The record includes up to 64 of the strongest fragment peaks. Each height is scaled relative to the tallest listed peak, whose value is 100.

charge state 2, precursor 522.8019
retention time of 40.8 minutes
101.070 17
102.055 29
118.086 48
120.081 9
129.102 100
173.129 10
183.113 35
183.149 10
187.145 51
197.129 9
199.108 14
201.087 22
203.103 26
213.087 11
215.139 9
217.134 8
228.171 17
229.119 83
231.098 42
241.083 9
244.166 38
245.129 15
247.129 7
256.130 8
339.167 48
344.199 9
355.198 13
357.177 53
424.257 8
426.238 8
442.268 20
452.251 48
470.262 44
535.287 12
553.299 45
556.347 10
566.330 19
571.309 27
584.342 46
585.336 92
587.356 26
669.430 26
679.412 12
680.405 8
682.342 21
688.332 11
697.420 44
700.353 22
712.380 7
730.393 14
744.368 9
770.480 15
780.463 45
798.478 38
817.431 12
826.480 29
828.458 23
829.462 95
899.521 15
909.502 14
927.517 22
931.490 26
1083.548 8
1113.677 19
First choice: KVPTGTITEV
Match probability: 99%
Chemical formula: C46H81N11O16 | Monoisotopic mass: 1043.5863 Da | Matched intensity: 39% | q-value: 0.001 | Source protein: Mucin-16 (MUC16, Q8WXI7) | Neutral mass: 1043.589 Da | Stretches of unproven order: K1-V2, P3-T6
Assignments: 229.119 (y2-H2O), 357.177 (int. PTGT), 118.086 (y1), 584.342 (b6), 780.463 (b8-H2O), 697.420 (b7), 470.262 (int. PTGTI), 798.478 (b8), 102.055 (immonium E), 571.309 (int. PTGTIT), 669.430 (a7), 927.517 (b9), 566.330 (b6-H2O), 228.171 (b2), 770.480 (a8), 899.521 (a9), 909.502 (b9-H2O), 355.198 (int. VPTG), 679.412 (b7-H2O), 817.431 (y8), 556.347 (a6), 256.130 (int. PTG), 680.405 (b7-NH3), 247.129 (y2)

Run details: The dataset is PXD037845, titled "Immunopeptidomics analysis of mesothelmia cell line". Organism(s): Homo sapiens. Note that the peptides were measured with no protease digestion. Note that the instrument was Orbitrap Fusion.